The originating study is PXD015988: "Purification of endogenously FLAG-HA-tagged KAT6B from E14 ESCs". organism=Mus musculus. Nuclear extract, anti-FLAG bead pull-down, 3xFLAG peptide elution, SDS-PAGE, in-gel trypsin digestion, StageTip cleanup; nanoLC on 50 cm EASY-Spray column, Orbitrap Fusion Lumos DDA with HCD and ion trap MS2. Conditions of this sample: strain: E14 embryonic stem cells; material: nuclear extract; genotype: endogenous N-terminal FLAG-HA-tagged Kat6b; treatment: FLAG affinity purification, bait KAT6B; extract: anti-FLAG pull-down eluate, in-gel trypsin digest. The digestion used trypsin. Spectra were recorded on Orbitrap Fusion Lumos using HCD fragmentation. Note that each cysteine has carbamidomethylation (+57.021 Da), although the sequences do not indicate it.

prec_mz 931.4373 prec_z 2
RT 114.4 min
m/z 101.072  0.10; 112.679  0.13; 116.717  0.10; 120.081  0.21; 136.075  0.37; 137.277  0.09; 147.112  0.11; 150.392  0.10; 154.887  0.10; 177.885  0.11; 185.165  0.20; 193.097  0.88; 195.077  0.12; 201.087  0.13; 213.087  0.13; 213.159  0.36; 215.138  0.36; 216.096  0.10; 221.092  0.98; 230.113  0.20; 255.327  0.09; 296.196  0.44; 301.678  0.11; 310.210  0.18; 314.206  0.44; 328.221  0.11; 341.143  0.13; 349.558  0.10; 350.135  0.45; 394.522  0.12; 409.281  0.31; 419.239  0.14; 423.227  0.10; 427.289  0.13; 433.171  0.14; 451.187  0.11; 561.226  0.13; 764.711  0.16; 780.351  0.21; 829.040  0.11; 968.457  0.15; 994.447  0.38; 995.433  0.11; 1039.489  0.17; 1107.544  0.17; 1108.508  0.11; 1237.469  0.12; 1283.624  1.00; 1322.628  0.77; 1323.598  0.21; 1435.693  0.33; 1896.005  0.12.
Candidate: GYETQPFAWETYLEK (prob. 99%)
Calculated mass: 1860.8570 Da
Matched intensity: 39%
Bonds covered: 7 of 14
Peaks accounted for: 1283.624 is y10, 221.092 is b2, 193.097 is a2, 350.135 is b3, 136.075 is Y immonium, 120.081 is F immonium, 1039.489 is y8, 968.457 is y7, 433.171 is b4-18, 561.226 is b5-18, 147.112 is y1, 451.187 is b4, 101.072 is Q immonium
Probable co-eluting peptide: VLTLLSQIDVNNEFEK [z=2] - 213.159 is b2, 314.206 is b3, 427.289 is b4, 780.351 is y6, 994.447 is y8, 1435.693 is y12